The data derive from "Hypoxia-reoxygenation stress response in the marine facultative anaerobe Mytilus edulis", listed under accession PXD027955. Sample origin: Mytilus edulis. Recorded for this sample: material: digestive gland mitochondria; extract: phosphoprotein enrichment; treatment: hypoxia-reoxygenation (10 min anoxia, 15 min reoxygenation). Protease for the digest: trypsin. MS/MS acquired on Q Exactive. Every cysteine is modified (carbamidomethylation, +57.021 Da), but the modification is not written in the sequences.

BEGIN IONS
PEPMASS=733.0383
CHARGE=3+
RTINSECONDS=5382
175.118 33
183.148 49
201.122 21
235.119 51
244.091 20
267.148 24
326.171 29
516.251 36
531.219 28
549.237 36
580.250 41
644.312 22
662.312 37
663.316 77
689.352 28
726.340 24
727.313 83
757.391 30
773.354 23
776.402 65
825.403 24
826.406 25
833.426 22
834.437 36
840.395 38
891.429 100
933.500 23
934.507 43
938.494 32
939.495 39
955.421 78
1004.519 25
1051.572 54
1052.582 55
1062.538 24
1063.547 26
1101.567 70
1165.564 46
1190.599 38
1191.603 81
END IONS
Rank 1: ENPHAIIKEPIDIFNGM(ox)SR (strong, 90%)
Elemental formula: C96H153N27O30S
Mass error: -3.0 ppm
Explained intensity: 53%
Order not shown by the fragments: E1-N2, P3-A5, I7-E9, P10-I11, N15-S18
What each peak is: {"y1": 175.118, "b2": 244.091, "internal-PID": 326.171, "y5-64": 516.251, "b5-18": 531.219, "b5": 549.237, "y5": 580.250, "b6-18": 644.312, "b6": 662.312, "y6-64": 663.316, "y6": 727.313, "b7-18": 757.391, "y7-64": 776.402, "y7": 840.395, "y8-64": 891.429, "y8": 955.421, "y10-64": 1101.567, "y10": 1165.564}